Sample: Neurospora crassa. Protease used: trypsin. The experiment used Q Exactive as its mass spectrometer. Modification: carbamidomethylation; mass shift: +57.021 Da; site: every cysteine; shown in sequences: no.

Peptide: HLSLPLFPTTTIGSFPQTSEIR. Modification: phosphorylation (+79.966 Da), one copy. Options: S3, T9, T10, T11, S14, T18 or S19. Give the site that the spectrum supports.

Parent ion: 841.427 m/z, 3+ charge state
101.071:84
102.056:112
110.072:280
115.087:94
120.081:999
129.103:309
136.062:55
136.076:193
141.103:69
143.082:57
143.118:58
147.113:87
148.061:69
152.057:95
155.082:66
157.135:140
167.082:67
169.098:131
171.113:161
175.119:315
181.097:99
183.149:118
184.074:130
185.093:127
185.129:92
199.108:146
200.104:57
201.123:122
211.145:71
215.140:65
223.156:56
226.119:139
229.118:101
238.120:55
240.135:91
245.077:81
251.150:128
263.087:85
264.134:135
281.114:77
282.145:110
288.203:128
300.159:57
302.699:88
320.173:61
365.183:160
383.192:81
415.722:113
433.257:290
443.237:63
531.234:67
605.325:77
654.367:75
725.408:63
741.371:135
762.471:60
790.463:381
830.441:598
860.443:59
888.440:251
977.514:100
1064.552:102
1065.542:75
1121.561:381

The ions b4+ at 531.234, b6+ at 741.371 and b7+ at 888.440 fit S3 and not T9. The ion evidence from b4+ at 531.234, b6+ at 741.371 and b7+ at 888.440 matches a modified S3 and not a modification on T10. What is seen for b4+ at 531.234, b6+ at 741.371 and b7+ at 888.440 fits S3 and does not fit T11. With the modification at S3, the peptide reads HLS(ph)LPLFPTTTIGSFPQTSEIR.

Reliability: 0.99
Fragment matches:
mz,ion
175.12,y1+ +R
288.20,y2+ +I
605.33,y5+ +TSE
830.44,y7+ +PQ
415.72,y7++
977.51,y8+ +F
1064.55,y9+ +S
1121.56,y10+ +G
251.15,b2+ +HL
531.23,b4+ +S(ph)L
741.37,b6+ +PL
888.44,b7+ +F
320.17,b3-H3PO4+
433.26,b4-H3PO4+
790.46,b7-H3PO4+
223.16,a2+
860.44,a7+
143.12,internal-IG-CO
171.11,internal-IG
181.10,internal-PT-H2O
183.15,internal-LP-CO
199.11,internal-PT
211.15,internal-LP
215.14,internal-TI
226.12,internal-PQ
101.07,Q immonium
102.06,E immonium
110.07,H immonium
120.08,F immonium